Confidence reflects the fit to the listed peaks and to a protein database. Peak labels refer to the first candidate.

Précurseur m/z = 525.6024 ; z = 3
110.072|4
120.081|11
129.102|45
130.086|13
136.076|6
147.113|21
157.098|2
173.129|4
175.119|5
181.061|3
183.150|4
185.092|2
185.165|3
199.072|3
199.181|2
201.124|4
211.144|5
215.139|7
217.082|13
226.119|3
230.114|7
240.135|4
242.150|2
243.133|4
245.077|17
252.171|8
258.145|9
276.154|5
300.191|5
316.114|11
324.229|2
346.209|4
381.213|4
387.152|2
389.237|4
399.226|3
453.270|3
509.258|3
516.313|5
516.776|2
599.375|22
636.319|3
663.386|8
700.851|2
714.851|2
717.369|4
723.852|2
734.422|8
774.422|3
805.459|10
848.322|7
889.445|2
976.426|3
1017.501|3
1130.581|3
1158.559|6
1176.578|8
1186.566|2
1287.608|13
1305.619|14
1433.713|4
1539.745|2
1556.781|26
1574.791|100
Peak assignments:
  147.11 y1 +K
  276.15 y2 +E
  389.24 y3 +L
  599.38 y5 +PL
  300.19 y5^2
  1176.58 y9
  1305.62 y10 +E
  1433.71 y11 +K
  717.37 y11^2
  399.23 b3 +[+27.9949]-LKE
  848.32 b6 +C[+57.0215]C[+57.0215]E
  976.43 b7 +K
  1186.57 b9 +PL
  714.85 b11^2 +LE
  129.10 y1-H2O
  130.09 y1-NH3
  258.15 y2-H2O
  1158.56 y9-H2O
  1287.61 y10-H2O
  252.17 b2-H2O
  381.21 b3-H2O
  1574.79 precursor
  324.23 internal PLL
  453.27 internal PLLE
Top candidate: [+27.9949]-LKEC[+57.0215]C[+57.0215]EKPLLEK (fairly confident, 85%)
PTMs: formylation on the N-terminus, carbamidomethylation on C4 and carbamidomethylation on C5
Monoisotopic mass: 1573.7844 Da
Share of listed intensity explained: 58%
Backbone bonds with an ion: 8 of 11
Protein match: Albumin (ALB, P02768)
Position in protein: 299-310
Taxon: Homo sapiens
Precursor neutral mass: 1573.785 Da

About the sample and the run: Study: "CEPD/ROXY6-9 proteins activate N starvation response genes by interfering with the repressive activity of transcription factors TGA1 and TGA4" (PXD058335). The origin of the sample is Arabidopsis thaliana. Sample details: strain: Col-0; material: root; treatment: biotin 150 µM, 1 h; extract: streptavidin pull-down of biotinylated proteins. The peptides come from proteins digested with trypsin. MS instrument: Q Exactive HF. These are deconvoluted peaks, so an ion of higher charge, the precursor included, can appear at its 1+ m/z.